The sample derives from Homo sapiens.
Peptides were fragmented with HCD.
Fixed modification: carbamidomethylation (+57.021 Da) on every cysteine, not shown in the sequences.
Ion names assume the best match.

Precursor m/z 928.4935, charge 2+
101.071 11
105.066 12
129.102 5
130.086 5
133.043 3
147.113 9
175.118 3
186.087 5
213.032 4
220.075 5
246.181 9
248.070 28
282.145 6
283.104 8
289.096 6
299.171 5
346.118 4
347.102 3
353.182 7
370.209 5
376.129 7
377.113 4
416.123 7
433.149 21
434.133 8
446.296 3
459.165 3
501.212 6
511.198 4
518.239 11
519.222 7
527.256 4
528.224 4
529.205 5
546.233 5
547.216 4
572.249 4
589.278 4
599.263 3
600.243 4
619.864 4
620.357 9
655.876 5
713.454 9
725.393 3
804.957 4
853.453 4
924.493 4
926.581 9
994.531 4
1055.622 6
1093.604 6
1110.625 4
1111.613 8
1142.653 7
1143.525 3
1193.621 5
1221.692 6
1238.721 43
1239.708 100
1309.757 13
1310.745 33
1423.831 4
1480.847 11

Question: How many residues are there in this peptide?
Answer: It has 18 residues.

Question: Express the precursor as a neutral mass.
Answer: From (m/z − 1.00728) × 2 we get 1854.972 Da.

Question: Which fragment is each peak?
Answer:
- 101.071: imm. Q
- 129.102: y1-H2O
- 130.086: y1-NH3
- 133.043: imm. C(cam)
- 147.113: y1
- 186.087: internal QG
- 220.075: a2
- 246.181: y2
- 248.070: b2
- 289.096: internal CQ
- 299.171: internal QGL
- 346.118: internal CQG
- 370.209: internal QGLA
- 376.129: b3
- 416.123: b4-NH3
- 433.149: b4
- 446.296: y4
- 518.239: a5
- 527.256: internal PSQ(deam)GR
- 528.224: b5-H2O
- 529.205: b5-NH3
- 546.233: b5
- 599.263: b6-H2O
- 600.243: b6-NH3
- 620.357: y12^2
- 655.876: y13^2
- 713.454: y7
- 804.957: y16^2
- 926.581: y9
- 1055.622: y10
- 1142.653: y11
- 1143.525: b11
- 1221.692: y12-H2O
- 1239.708: y12
- 1310.745: y13
- 1423.831: y14
- 1480.847: y15

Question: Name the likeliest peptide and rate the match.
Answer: SCQGLAPSQ(deam)GRPGLSLVK
Confidence: very strong, 99%

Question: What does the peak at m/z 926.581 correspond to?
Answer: Identity of m/z 926.581: y9 - the last 9 residues (GRPGLSLVK), charge 1+.